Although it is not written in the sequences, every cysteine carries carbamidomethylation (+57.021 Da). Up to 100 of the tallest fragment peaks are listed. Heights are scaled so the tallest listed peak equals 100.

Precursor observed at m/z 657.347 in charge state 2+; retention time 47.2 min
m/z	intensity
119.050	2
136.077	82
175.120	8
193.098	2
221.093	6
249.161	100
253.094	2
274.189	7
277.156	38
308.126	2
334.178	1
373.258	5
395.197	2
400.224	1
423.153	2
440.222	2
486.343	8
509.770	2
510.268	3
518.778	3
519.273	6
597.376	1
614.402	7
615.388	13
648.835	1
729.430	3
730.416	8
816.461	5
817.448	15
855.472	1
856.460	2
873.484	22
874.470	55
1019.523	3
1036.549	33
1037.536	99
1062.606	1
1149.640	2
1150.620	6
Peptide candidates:
* YLYGSDQ[+0.9840]LVVR: 99%
Backbone bonds with an ion: 10 of 10
Protein: Synaptotagmin-3 (SYT3, Q9BQG1)
Measured neutral mass: 1312.679 Da
Peak identities: 136.077 imm. Y, 175.120 y1, 193.098 int(YG-CO), 221.093 int(YG), 249.161 a2, 274.189 y2, 277.156 b2, 308.126 int(YGS), 334.178 int(LYG), 373.258 y3, 400.224 y7-H2O(2+), 423.153 int(YGSD), 440.222 b3, 486.343 y4, 510.268 y9-H2O(2+), 519.273 y9(2+), 615.388 y5, 648.835 precursor-NH3(2+), 730.416 y6, 817.448 y7, 856.460 y8-H2O, 874.470 y8, 1019.523 y9-H2O, 1037.536 y9, 1150.620 y10

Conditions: Species: Homo sapiens. The enzyme used for digestion was trypsin. Fragmentation by HCD.